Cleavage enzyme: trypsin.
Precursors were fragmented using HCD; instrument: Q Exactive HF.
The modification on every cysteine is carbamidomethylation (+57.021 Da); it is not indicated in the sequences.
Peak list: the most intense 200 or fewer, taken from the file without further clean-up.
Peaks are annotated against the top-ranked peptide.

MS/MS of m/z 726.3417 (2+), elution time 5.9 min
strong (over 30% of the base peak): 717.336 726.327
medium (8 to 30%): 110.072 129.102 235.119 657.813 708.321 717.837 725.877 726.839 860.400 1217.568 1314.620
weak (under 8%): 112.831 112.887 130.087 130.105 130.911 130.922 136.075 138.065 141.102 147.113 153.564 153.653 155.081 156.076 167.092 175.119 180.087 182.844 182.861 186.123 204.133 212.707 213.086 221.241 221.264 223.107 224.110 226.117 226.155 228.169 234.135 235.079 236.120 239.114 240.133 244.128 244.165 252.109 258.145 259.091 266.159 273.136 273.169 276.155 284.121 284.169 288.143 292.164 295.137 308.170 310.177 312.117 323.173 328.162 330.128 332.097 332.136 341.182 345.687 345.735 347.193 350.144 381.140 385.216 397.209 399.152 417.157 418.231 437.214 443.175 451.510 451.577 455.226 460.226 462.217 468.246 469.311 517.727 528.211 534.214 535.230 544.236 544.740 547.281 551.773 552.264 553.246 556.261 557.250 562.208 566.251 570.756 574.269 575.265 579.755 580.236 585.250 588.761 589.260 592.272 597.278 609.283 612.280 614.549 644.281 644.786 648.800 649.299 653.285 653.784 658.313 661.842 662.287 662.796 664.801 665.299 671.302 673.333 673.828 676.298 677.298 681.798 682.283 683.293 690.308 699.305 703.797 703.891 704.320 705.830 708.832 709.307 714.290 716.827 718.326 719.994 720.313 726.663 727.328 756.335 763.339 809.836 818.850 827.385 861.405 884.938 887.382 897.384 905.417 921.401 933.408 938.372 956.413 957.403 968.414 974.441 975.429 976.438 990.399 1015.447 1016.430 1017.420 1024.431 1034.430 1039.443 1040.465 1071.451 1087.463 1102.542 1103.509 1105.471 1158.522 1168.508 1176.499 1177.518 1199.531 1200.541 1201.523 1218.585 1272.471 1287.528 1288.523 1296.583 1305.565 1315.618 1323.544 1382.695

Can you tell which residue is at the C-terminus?
Lysine, symbol K.

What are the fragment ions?
110.072 = H immonium; 129.102 = y1-H2O; 130.087 = y1-NH3; 130.105 = y1-H2O 13C; 147.113 = y1; 213.086 = internal-PD; 235.119 = b2; 236.120 = b2 13C; 244.128 = internal-DK; 258.145 = y2-H2O; 259.091 = internal-EE; 276.155 = y2; 312.117 = internal-EEA-H2O; 330.128 = internal-EEA; 332.136 = b3-H2O; 341.182 = internal-PDK; 347.193 = y3; 350.144 = b3; 418.231 = y4; 443.175 = internal-PSEE; 455.226 = internal-PDKN; 460.226 = b4-H2O; 517.727 = b9(2+); 544.236 = b10-H2O(2+); 544.740 = b10-H2O(2+) 13C; 547.281 = y5; 551.773 = y10(2+); 553.246 = b10(2+); 574.269 = b5-H2O; 575.265 = b5-NH3; 579.755 = b11-H2O(2+); 585.250 = internal-PSEEAA; 588.761 = b11(2+); 589.260 = b11(2+) 13C; 609.283 = y11(2+); 644.281 = b12-H2O(2+); 644.786 = b12-H2O(2+) 13C; 648.800 = y12-H2O(2+); 649.299 = y12-H2O(2+) 13C; 653.285 = b12(2+); 653.784 = b12(2+) 13C; 657.813 = y12(2+); 658.313 = y12(2+) 13C; 717.336 = prec-H2O(2+); 717.837 = prec-H2O(2+) 13C; 763.339 = y7; 860.400 = y8; 861.405 = y8 13C; 905.417 = b8; 957.403 = y9-NH3; 974.441 = y9; 1016.430 = b9-H2O; 1017.420 = b9-NH3; 1102.542 = y10; 1158.522 = b11-H2O; 1200.541 = y11-NH3; 1217.568 = y11; 1305.565 = b12; 1314.620 = y12; 1315.618 = y12 13C

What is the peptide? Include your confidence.
HPDKNPSEEAAEK (almost certain)

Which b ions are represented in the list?
b2, b3, b8, b9, b10, b11 and b12.

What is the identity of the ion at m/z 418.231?
m/z 418.231 corresponds to y4, i.e. the last 4 residues (AAEK), charge 1+.

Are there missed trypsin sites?
1: after K4.

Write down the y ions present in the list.
y1, y2, y3, y4, y5, y7, y8, y9, y10, y11 and y12.